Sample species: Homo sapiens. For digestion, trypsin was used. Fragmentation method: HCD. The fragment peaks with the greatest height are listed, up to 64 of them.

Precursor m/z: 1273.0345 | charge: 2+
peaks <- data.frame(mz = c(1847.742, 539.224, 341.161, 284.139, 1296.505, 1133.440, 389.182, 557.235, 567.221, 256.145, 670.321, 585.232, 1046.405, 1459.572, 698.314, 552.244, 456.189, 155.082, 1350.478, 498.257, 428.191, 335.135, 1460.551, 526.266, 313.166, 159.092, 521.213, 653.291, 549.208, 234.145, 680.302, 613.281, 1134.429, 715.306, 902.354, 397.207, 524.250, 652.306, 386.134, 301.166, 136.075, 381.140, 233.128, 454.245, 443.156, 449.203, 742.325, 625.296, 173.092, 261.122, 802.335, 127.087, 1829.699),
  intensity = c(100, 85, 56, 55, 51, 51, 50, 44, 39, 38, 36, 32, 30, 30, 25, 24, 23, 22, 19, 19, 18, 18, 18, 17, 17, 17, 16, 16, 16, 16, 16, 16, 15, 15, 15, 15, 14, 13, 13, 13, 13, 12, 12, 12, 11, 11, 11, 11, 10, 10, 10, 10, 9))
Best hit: EDGPWIPYQYYSGSC(+57.02)EN(+0.98)TYSK
Confidence: near certain
Chemical formula: C114H153N25O40S | Calculated monoisotopic mass: 2544.0427 Da | Error: +4.6 ppm | Cleavages seen: 12 of 20 | Source protein: Laminin subunit gamma-1 (LAMC1, P11047) | Protein's organism: Homo sapiens | Order not fixed by the main ion series: E1-W5, P7-Q9, G13-S14, S20-K21
Assigned peaks:
mz,ion
127.087,int GP-CO
136.075,imm(Y)
155.082,int GP
159.092,imm(W)
233.128,int PY-CO
234.145,y2
256.145,int PW-CO
261.122,int PY
284.139,int PW
341.161,int GPW
381.140,b4-H2O
389.182,int PYQ
397.207,y3
454.245,int GPWI
456.189,int DGPW
498.257,y4
552.244,int PYQY
557.235,a5
567.221,y10²⁺
585.232,b5
613.281,y5
670.321,a6
680.302,b6-H2O
698.314,b6
715.306,int PYQYY
742.325,y6
802.335,int PYQYYS
902.354,y7
1046.405,y9
1133.440,y10
1296.505,y11
1459.572,y12
1847.742,y15